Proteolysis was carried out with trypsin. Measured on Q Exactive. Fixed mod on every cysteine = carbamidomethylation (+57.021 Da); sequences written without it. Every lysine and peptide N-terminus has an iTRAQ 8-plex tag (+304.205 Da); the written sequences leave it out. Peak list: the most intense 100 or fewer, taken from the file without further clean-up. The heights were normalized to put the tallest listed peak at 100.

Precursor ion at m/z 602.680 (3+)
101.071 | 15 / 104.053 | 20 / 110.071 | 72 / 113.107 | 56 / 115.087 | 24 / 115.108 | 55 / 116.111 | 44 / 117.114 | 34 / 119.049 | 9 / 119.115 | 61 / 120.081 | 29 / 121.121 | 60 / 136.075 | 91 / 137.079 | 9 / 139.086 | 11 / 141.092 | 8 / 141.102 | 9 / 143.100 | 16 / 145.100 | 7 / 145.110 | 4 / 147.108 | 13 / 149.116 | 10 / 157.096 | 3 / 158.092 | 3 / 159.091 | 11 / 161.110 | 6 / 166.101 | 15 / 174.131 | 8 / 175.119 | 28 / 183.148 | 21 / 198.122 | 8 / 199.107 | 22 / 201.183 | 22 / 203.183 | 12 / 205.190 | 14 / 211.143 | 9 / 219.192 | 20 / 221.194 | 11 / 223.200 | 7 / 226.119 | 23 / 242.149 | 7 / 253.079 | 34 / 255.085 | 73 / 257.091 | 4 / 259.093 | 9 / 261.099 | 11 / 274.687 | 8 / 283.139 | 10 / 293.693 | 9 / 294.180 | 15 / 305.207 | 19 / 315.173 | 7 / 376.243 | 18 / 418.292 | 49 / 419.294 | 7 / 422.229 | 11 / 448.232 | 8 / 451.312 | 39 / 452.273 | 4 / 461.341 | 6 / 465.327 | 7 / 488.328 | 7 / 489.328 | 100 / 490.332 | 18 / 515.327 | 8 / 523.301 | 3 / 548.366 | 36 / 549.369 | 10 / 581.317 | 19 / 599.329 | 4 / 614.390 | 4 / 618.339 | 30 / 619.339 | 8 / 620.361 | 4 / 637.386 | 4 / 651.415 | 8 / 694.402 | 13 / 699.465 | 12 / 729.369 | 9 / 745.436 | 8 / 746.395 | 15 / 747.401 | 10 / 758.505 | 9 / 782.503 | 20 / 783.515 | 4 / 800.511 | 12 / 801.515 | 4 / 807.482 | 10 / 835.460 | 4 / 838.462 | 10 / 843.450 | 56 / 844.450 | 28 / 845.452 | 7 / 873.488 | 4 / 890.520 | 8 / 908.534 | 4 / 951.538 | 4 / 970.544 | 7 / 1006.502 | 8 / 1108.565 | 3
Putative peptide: LAPITYPQGLAMAR (confidence 99%)
Formula: C75[13C]7H136N21[15N]O21S; Theoretical neutral mass: 1805.0176 Da; Bond coverage: 9 of 13; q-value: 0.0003; Measured neutral mass: 1805.018 Da
Peak labels: 175.119 y1+, 448.232 y4+, 618.339 y6+, 746.395 y7+, 843.450 y8+, 422.229 y8++, 1006.502 y9+, 418.292 b1+, 489.328 b2+, 699.465 b4+, 800.511 b5+, 158.092 y1-NH3+, 729.369 y7-NH3+, 782.503 b5-H2O+, 461.341 a2+, 242.149 int GLA, 283.139 int PQG, 101.071 immonium Q, 104.053 immonium M, 136.075 immonium Y, 113.107 reporter ion, 115.108 reporter ion, 116.111 reporter ion, 117.114 reporter ion, 119.115 reporter ion, 121.121 reporter ion, 137.079 immonium Y M+1, 419.294 b1+ M+1, 490.332 b2+ M+1, 619.339 y6+ M+1, 747.401 y7+ M+1, 801.515 b5+ M+1, 844.450 y8+ M+1, 845.452 y8+ M+2